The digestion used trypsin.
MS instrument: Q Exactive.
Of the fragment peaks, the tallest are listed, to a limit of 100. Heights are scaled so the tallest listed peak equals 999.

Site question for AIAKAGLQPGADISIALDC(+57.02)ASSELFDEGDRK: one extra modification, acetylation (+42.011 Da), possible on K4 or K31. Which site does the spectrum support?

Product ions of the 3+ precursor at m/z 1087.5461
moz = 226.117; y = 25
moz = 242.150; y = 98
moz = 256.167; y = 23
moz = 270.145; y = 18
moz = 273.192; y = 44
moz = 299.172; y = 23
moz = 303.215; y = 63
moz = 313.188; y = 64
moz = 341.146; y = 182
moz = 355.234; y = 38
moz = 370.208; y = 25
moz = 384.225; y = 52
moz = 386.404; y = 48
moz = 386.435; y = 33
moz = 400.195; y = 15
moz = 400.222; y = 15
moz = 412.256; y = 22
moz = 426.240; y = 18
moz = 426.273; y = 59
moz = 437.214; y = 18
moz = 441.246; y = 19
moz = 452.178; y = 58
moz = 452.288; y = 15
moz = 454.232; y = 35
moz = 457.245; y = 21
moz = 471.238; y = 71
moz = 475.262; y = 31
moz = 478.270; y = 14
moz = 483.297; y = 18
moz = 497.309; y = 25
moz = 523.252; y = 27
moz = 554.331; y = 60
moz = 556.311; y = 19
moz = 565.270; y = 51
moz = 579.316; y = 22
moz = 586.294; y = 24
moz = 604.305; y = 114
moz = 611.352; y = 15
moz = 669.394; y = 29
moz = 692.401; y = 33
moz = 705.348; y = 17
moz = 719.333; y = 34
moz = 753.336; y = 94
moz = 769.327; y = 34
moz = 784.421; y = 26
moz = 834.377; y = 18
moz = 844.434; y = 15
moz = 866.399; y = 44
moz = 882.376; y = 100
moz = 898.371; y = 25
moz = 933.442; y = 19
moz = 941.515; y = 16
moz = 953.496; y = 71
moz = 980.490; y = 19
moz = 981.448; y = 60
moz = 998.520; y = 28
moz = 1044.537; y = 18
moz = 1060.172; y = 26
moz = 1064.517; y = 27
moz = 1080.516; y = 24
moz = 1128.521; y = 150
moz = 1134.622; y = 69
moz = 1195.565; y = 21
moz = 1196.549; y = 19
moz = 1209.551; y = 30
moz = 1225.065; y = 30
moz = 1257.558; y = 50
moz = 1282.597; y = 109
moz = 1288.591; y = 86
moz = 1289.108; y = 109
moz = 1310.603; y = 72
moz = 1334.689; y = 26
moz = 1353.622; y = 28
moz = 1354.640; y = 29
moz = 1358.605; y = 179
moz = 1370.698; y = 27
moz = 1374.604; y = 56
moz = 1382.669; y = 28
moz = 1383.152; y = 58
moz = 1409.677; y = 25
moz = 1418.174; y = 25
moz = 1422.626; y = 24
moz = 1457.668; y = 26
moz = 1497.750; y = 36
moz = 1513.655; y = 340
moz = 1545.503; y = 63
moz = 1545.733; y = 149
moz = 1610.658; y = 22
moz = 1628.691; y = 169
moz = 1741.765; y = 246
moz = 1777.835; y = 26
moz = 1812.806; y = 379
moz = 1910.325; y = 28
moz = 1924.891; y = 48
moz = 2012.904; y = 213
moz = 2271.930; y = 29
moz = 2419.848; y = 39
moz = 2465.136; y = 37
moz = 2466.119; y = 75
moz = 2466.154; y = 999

Answer: K4 (AIAK(+42.01)AGLQPGADISIALDC(+57.02)ASSELFDEGDRK). ion(s): y13 at 1513.655, y16 at 1812.806 and y23 at 2466.154 | fits: K4 | does not fit: K31.

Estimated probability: 0.90
Interpreted peaks:
- internal-QP, 226.117
- internal-AK(+42.01), 242.150
- b3, 256.167
- internal-K(+42.01)AG, 299.172
- y2, 303.215
- internal-AK(+42.01)A, 313.188
- internal-PGAD, 341.146
- internal-IAK(+42.01), 355.234
- internal-AK(+42.01)AG, 370.208
- internal-K(+42.01)AGL, 412.256
- b4, 426.273
- internal-PGADI, 454.232
- y4-H2O, 457.245
- y4, 475.262
- b5, 497.309
- b6, 554.331
- y5-H2O, 586.294
- y5, 604.305
- y6, 719.333
- y7, 866.399
- y10, 1195.565
- y23-NH3^2, 1225.065
- y11, 1282.597
- y24-H2O^2, 1288.591
- y24-NH3^2, 1289.108
- y12, 1353.622
- y26^2, 1382.669
- y27-NH3^2, 1409.677
- y27^2, 1418.174
- y13, 1513.655
- y14-H2O, 1610.658
- y14, 1628.691
- y15, 1741.765
- y16, 1812.806
- y18, 2012.904
- y23, 2466.154